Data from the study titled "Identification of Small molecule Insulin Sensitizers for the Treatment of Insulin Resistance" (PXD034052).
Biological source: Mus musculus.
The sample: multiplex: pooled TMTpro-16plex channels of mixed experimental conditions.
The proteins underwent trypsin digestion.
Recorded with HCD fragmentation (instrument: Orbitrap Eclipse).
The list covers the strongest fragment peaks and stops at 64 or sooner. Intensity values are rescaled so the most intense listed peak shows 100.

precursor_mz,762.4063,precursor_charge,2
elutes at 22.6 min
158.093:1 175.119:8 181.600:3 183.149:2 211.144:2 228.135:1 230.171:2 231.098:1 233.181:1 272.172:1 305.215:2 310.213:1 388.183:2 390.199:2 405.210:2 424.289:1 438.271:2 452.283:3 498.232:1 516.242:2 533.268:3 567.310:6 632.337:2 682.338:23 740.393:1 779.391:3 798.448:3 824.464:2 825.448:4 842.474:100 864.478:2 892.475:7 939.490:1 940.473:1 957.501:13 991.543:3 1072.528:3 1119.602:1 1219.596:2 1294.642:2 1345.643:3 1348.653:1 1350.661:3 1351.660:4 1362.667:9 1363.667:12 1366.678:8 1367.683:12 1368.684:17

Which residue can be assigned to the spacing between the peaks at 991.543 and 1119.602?
Gap: 128.059 | Match: glutamine (Q) | Residue mass: 128.059

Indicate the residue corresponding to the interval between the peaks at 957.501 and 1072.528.
The residue matching the gap of 115.027 is aspartate (D), residue mass 115.027.

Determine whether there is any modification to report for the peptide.
Yes. To be listed: a TMTpro tag on the N-terminus.

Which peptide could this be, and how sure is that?
(tmtpro)-FDDPIVQTER
Est. probability: 99%

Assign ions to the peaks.
158.093 [y1-NH3], 175.119 [y1], 183.149 [PI-CO internal], 211.144 [PI internal], 228.135 [VQ internal], 231.098 [TE internal], 305.215 [tag ion], 310.213 [PIV internal], 388.183 [y3-NH3], 405.210 [y3], 424.289 [a1], 438.271 [PIVQ internal], 452.283 [b1], 516.242 [y4-NH3], 533.268 [y4], 567.310 [b2], 632.337 [y5], 682.338 [b3], 779.391 [b4], 824.464 [y7-H2O], 825.448 [y7-NH3], 842.474 [y7], 864.478 [a5], 892.475 [b5], 939.490 [y8-H2O], 940.473 [y8-NH3], 957.501 [y8], 991.543 [b6], 1072.528 [y9], 1119.602 [b7]

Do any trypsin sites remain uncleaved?
No.